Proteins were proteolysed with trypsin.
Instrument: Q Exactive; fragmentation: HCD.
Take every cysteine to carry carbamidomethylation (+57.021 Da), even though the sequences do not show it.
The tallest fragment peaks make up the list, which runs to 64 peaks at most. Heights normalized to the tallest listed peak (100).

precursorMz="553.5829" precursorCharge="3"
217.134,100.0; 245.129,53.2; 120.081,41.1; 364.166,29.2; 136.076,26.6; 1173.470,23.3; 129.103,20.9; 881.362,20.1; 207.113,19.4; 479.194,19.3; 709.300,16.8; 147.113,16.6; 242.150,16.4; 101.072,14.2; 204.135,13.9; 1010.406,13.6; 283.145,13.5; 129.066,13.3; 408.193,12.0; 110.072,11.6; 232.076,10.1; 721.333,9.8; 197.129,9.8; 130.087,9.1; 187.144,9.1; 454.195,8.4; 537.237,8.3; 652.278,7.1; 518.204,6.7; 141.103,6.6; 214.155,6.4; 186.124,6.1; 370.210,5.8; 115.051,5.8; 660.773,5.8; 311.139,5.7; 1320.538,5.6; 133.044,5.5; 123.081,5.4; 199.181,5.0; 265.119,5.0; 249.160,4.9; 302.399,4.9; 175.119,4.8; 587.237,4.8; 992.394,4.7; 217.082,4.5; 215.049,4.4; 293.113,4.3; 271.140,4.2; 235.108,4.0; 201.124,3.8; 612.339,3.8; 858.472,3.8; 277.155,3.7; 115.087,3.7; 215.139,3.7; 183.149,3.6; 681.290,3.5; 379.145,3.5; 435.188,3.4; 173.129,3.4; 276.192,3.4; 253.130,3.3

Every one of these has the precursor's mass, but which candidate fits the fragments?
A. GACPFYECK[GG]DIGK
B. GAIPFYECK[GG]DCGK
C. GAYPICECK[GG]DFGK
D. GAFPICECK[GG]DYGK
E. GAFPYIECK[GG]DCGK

Result: B, GAIPFYECK[GG]DCGK. Match counts for b and y ions: 3 for A, 14 for B, 3 for C, 5 for D and 8 for E.

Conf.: very strong
Interpreted peaks: 147.113 y1 | 204.135 y2 | 364.166 y3 | 479.194 y4 | 721.333 y5 | 881.362 y6 | 1010.406 y7 | 1173.470 y8 | 587.237 y8++ | 1320.538 y9 | 660.773 y9++ | 709.300 y10++ | 129.066 b2 | 242.150 b3 | 129.103 y1-H2O | 130.087 y1-NH3 | 186.124 y2-H2O | 992.394 y7-H2O | 101.072 a2 | 214.155 a3 | 217.134 int(PF-CO) | 245.129 int(PF) | 265.119 int(YE-CO) | 283.145 int(FY-CO) | 293.113 int(YE) | 311.139 int(FY) | 408.193 int(PFY) | 518.204 int(CK[GG]D) | 537.237 int(PFYE) | 120.081 immonium F | 133.044 immonium C(cam) | 136.076 immonium Y